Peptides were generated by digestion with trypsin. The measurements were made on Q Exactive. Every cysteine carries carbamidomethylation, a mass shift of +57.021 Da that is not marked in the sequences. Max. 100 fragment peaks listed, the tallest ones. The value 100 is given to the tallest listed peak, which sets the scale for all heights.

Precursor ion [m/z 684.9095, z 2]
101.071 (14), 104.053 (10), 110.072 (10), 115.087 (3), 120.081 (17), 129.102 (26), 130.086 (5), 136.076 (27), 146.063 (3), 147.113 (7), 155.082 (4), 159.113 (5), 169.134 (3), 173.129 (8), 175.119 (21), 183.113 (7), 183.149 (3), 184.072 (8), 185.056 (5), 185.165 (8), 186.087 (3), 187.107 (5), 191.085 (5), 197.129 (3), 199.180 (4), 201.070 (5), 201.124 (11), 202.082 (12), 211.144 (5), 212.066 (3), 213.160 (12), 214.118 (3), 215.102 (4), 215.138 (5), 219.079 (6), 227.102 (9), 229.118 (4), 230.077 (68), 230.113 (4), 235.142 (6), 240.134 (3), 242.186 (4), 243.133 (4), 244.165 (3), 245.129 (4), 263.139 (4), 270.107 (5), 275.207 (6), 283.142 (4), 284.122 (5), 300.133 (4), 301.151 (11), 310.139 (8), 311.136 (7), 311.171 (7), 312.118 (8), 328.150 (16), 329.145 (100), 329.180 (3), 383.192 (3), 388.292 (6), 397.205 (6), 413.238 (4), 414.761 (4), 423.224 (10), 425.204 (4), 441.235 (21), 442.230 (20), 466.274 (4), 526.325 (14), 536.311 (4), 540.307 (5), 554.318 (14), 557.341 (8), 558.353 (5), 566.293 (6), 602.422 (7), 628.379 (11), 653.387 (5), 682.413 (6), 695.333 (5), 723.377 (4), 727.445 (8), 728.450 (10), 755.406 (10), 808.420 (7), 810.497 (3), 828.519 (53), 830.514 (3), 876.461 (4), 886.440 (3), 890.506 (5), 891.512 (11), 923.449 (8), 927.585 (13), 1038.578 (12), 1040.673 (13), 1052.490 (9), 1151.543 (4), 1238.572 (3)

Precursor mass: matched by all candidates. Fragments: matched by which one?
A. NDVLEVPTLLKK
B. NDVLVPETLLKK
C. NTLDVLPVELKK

B. Counting the matched b and y ions gives 9 for A, 11 for B and 4 for C.

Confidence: 99%
Peaks accounted for: 129.102: y1-H2O | 130.086: y1-NH3 | 147.113: y1 | 202.082: a2 | 212.066: b2-H2O | 230.077: b2 | 275.207: y2 | 301.151: a3 | 310.139: internal PET-H2O | 311.136: b3-H2O | 312.118: b3-NH3 | 328.150: internal PET | 329.145: b3 | 388.292: y3 | 414.761: y7++ | 425.204: b4-NH3 | 441.235: internal PETL | 442.230: b4 | 554.318: internal PETLL | 602.422: y5 | 682.413: internal PETLLK | 828.519: y7 | 927.585: y8 | 1040.673: y9